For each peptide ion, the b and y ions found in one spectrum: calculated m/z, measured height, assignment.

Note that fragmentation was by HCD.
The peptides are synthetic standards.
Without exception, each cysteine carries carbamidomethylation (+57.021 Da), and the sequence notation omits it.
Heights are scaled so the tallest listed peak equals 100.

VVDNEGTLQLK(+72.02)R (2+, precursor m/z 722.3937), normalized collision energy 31
175.119 = 100 <y1>
199.144 = 26 <b2>
314.171 = 3 <b3>
375.235 = 71 <y2>
428.214 = 10 <b4>
488.319 = 67 <y3>
508.790 = 5 <y8++>
557.257 = 8 <b5>
614.278 = 5 <b6>
616.378 = 64 <y4>
635.338 = 5 <b11++>
729.462 = 35 <y5>
830.509 = 8 <y6>
887.531 = 83 <y7>
1016.573 = 16 <y8>
1130.616 = 15 <y9>
1245.643 = 65 <y10>

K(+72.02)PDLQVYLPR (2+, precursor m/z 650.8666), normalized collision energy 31
175.119 = 100 <y1>
272.172 = 44 <y2>
298.176 = 44 <b2>
324.197 = 13 <y5++>
385.256 = 24 <y3>
388.227 = 6 <y6++>
413.203 = 41 <b3>
515.284 = 1 <b8++>
526.287 = 44 <b4>
548.319 = 62 <y4>
550.809 = 54 <y9++>
647.388 = 40 <y5>
753.414 = 14 <b6>
775.446 = 53 <y6>
916.477 = 1 <b7>
1003.557 = 41 <y8>
1100.610 = 70 <y9>
1126.614 = 2 <b9>

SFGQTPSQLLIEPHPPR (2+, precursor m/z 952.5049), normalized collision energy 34
175.119 = 23 <y1>
235.108 = 18 <b2>
292.129 = 5 <b3>
369.224 = 39 <y3>
420.188 = 4 <b4>
506.283 = 4 <y4>
521.235 = 6 <b5>
603.336 = 50 <y5>
692.391 = 4 <y12++>
732.379 = 26 <y6>
742.915 = 6 <y13++>
833.379 = 4 <b8>
845.463 = 25 <y7>
958.547 = 22 <y8>
1071.631 = 19 <y9>
1199.690 = 9 <y10>
1286.722 = 12 <y11>
1383.774 = 100 <y12>
1484.822 = 15 <y13>
1535.785 = 3 <b14>

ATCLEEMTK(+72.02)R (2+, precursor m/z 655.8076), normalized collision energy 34
173.092 = 9 <b2>
175.119 = 35 <y1>
333.123 = 2 <b3>
375.235 = 9 <y2>
476.283 = 16 <y3>
607.323 = 27 <y4>
704.292 = 2 <b6>
736.366 = 49 <y5>
865.408 = 100 <y6>
978.492 = 56 <y7>

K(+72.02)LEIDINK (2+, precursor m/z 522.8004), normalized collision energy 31
147.113 = 15 <y1>
261.156 = 31 <y2>
314.207 = 19 <b2>
366.200 = 6 <y6++>
374.240 = 19 <y3>
422.742 = 4 <y7++>
443.250 = 6 <b3>
449.748 = 6 <b7++>
489.267 = 24 <y4>
556.334 = 2 <b4>
602.351 = 1 <y5>
731.393 = 100 <y6>
784.445 = 1 <b6>
844.477 = 50 <y7>

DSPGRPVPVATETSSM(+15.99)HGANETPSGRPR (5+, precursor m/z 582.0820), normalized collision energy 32
175.119 = 8 <y1>
203.066 = 49 <b2>
214.640 = 1 <y3++>
272.172 = 9 <y2>
286.667 = 4 <y5++>
300.119 = 3 <b3>
305.651 = 4 <b6++>
335.193 = 20 <y6++>
355.185 = 11 <b7++>
357.140 = 2 <b4>
385.717 = 29 <y7++>
403.711 = 50 <b8++>
426.881 = 2 <y12+++>
453.246 = 10 <b9++>
488.764 = 17 <b10++>
504.904 = 18 <y14+++>
507.260 = 9 <y9++>
513.242 = 15 <b5>
533.915 = 23 <y15+++>
542.778 = 7 <y10++>
567.597 = 100 <y16+++>
571.289 = 18 <y11++>
589.277 = 5 <b17+++>
610.294 = 4 <b6>
610.611 = 27 <y17+++>
639.819 = 28 <y12++>
644.294 = 52 <y18+++>
667.973 = 31 <y19+++>
669.379 = 7 <y6>
700.996 = 16 <y20+++>
709.363 = 45 <b7>
713.336 = 6 <y13++>
733.347 = 8 <y21+++>
741.365 = 9 <b15++>
756.852 = 15 <y14++>
770.427 = 3 <y7>
800.368 = 21 <y15++>
806.416 = 2 <b8>
850.892 = 34 <y16++>
883.412 = 10 <b17++>
905.484 = 7 <b9>
915.413 = 33 <y17++>
965.937 = 24 <y18++>
976.521 = 23 <b10>
1001.456 = 19 <y19++>
1050.990 = 1 <y20++>
1099.516 = 3 <y21++>

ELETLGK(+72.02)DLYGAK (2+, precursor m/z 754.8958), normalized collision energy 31
147.113 = 75 <y1>
218.150 = 5 <y2>
243.134 = 47 <b2>
275.171 = 26 <y3>
372.177 = 18 <b3>
438.235 = 21 <y4>
473.224 = 9 <b4>
479.740 = 2 <b8++>
518.787 = 7 <y9++>
551.319 = 13 <y5>
569.311 = 7 <y10++>
586.308 = 3 <b5>
666.346 = 34 <y6>
866.462 = 9 <y7>
923.483 = 100 <y8>
1036.567 = 36 <y9>
1071.557 = 1 <b9>
1137.615 = 19 <y10>
1266.658 = 7 <y11>

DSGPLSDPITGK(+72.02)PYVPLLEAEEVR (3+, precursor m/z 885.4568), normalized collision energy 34
175.119 = 13 <y1>
274.187 = 7 <y2>
357.140 = 2 <b4>
403.230 = 3 <y3>
470.225 = 6 <b5>
528.290 = 5 <y9++>
532.273 = 3 <y4>
557.257 = 3 <b6>
603.310 = 10 <y5>
672.284 = 5 <b7>
732.352 = 10 <y6>
845.436 = 14 <y7>
882.420 = 4 <b9>
958.520 = 6 <y8>
983.468 = 2 <b10>
1040.490 = 3 <b11>
1055.573 = 100 <y9>
1154.642 = 7 <y10>
1240.606 = 16 <b12>
1240.626 = 16 <b23++>
1317.705 = 5 <y11>
1414.758 = 25 <y12>

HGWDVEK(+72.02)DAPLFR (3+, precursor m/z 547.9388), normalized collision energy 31
175.119 = 22 <y1>
195.088 = 18 <b2>
266.666 = 32 <y4++>
298.135 = 3 <b5++>
302.184 = 5 <y5++>
322.187 = 15 <y2>
362.656 = 1 <b6++>
381.167 = 15 <b3>
435.271 = 13 <y3>
459.756 = 4 <y7++>
462.714 = 2 <b7++>
496.194 = 44 <b4>
520.228 = 1 <b8++>
524.277 = 1 <y8++>
532.324 = 100 <y4>
555.746 = 1 <b9++>
595.262 = 43 <b5>
603.361 = 50 <y5>
604.273 = 1 <b10++>
631.325 = 1 <y10++>
718.388 = 65 <y6>
724.305 = 42 <b6>
918.504 = 16 <y7>
924.421 = 3 <b7>
1039.448 = 11 <b8>
1047.547 = 3 <y8>
1110.485 = 3 <b9>
1146.615 = 1 <y9>
1261.642 = 1 <y10>
1320.622 = 1 <b11>

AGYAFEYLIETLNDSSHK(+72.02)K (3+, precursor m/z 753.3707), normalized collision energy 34
129.066 = 7 <b2>
147.113 = 41 <y1>
292.129 = 100 <b3>
347.229 = 33 <y2>
363.166 = 16 <b4>
484.288 = 34 <y3>
571.320 = 12 <y4>
658.352 = 32 <y5>
773.379 = 20 <y6>
810.417 = 14 <y13++>
874.939 = 11 <y14++>
887.422 = 57 <y7>
956.442 = 16 <b17++>
1000.506 = 43 <y8>
1065.523 = 10 <y17++>
1101.553 = 66 <y9>
1230.596 = 97 <y10>
1343.680 = 72 <y11>
1456.764 = 18 <y12>
1619.828 = 12 <y13>

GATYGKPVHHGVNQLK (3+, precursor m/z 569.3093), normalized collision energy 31
129.066 = 41 <b2>
147.113 = 37 <y1>
230.114 = 52 <b3>
260.197 = 13 <y2>
388.255 = 5 <y3>
393.177 = 2 <b4>
398.227 = 100 <y7++>
456.240 = 2 <b9++>
466.757 = 19 <y8++>
502.298 = 11 <y4>
516.291 = 7 <y9++>
524.770 = 5 <b10++>
553.281 = 6 <b11++>
564.817 = 89 <y10++>
578.293 = 3 <b6>
601.367 = 5 <y5>
602.815 = 4 <b12++>
628.865 = 16 <y11++>
657.375 = 90 <y12++>
658.388 = 88 <y6>
659.836 = 21 <b13++>
723.865 = 15 <b14++>
738.907 = 52 <y13++>
774.414 = 7 <b8>
780.408 = 5 <b15++>
789.431 = 31 <y14++>
795.447 = 45 <y7>
911.473 = 31 <b9>
932.506 = 13 <y8>
1031.574 = 2 <y9>
1048.532 = 2 <b10>
1128.627 = 19 <y10>